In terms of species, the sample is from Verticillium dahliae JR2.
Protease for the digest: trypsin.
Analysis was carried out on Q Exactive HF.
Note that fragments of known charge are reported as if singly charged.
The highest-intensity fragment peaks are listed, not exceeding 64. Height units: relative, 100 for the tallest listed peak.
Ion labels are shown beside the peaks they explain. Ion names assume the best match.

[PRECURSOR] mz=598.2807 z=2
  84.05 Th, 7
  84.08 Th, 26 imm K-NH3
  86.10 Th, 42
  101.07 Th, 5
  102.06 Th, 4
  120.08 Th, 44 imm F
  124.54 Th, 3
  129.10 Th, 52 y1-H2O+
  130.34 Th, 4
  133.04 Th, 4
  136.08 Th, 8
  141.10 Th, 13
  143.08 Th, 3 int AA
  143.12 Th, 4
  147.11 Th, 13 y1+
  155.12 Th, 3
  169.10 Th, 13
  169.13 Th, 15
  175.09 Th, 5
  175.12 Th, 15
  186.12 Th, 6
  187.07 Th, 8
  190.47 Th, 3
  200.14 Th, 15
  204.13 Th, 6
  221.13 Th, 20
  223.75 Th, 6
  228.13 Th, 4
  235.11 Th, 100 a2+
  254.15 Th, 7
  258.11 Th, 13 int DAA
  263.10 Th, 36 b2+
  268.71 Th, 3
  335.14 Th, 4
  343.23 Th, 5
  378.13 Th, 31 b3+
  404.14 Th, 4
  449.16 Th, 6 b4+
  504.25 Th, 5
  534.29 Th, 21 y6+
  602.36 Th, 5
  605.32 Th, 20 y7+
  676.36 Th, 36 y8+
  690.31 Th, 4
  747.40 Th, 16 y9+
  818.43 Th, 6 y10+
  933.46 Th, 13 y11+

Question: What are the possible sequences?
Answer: DFDAAAAGSGSVK (prob. 99%)

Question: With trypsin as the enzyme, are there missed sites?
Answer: No site was missed.

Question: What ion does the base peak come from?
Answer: m/z 235.11 is due to a2+, that is, the first 2 residues (DF), charge 1+, minus CO.